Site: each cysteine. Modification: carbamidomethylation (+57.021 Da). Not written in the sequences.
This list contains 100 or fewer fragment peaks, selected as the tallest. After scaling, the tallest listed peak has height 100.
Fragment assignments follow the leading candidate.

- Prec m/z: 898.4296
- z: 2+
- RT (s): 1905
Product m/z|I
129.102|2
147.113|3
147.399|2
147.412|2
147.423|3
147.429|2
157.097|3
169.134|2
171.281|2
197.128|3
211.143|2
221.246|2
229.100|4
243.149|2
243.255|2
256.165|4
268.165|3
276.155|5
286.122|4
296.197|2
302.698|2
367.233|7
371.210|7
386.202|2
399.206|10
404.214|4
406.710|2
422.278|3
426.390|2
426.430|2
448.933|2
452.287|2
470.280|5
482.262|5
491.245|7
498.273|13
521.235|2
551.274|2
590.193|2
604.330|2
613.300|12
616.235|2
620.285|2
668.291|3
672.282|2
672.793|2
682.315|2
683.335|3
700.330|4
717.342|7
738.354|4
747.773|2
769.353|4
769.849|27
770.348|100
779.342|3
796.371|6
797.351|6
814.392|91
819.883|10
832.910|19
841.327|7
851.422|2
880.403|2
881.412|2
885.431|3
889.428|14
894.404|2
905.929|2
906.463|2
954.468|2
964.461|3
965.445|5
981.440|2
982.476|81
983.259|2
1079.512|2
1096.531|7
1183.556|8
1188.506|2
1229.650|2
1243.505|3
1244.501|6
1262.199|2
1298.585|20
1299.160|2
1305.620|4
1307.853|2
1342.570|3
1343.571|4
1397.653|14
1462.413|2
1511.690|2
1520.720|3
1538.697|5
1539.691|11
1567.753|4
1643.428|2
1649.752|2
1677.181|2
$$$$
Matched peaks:
ion	m/z
y1+	147.11
y2+	276.16
y3+	404.21
y4+	491.25
y5+	620.29
y6+	717.34
y8+	885.43
y10+	1096.53
y11+	1183.56
y12+	1298.59
y13+	1397.65
y15+	1567.75
y16++	832.91
b2+	229.10
b3+	286.12
b4+	399.21
b5+	498.27
b6+	613.30
b7+	700.33
b11+	1079.51
b13+	1305.62
b16+	1649.75
y1-H2O+	129.10
y3-H2O+	386.20
b8-H2O+	796.37
b8-NH3+	797.35
b9-NH3+	894.40
b10-H2O+	964.46
b10-NH3+	965.45
a4+	371.21
a5+	470.28
precursor-H2O++	889.43
int. PGL	268.17
int. PGLV	367.23
int. PGLVD	482.26
int. PPESQE	668.29
Candidates: {"MPGLVDSNPAPPESQEK": "99%"}
Molecular formula: C76H122N20O28S
Mass error: -0.6 ppm
Backbone bonds with an ion: 14 of 16
Observed mass: 1794.845 Da
Order taken from the database: N8-P9, A10-P11

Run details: Conditions of this sample: run type: standard. The technique used to fragment the peptides was HCD. Source: synthetic peptides.